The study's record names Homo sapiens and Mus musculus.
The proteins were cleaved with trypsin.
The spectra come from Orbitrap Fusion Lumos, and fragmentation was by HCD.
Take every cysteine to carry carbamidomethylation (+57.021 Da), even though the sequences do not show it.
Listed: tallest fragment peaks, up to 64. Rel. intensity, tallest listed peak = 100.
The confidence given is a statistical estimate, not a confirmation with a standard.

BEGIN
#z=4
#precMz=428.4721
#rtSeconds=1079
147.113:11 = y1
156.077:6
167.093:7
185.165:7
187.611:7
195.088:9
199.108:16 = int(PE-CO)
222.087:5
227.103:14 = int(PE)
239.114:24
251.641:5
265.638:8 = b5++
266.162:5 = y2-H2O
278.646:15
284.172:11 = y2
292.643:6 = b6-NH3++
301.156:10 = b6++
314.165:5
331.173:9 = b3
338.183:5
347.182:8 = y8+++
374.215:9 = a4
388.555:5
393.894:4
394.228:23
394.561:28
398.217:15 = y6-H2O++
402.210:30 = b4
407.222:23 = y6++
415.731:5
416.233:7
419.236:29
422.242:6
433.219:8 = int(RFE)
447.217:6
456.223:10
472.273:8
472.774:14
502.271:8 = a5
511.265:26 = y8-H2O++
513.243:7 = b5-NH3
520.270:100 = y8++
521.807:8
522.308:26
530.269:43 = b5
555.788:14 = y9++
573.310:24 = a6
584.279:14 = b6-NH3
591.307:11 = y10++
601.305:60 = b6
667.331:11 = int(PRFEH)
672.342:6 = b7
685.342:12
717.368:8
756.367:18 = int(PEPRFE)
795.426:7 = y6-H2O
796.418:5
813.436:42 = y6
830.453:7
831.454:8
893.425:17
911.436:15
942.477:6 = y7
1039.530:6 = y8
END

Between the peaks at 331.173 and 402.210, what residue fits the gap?
The residue matching the gap of 71.037 is alanine (A), residue mass 71.037.

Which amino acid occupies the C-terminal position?
That is lysine (K).

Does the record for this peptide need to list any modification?
Modifications to report: none.

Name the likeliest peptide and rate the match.
SRSAQAAPEPRFEHK
Estimated probability: 99%

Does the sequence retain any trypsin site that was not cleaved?
2 missed: after R2 and R11.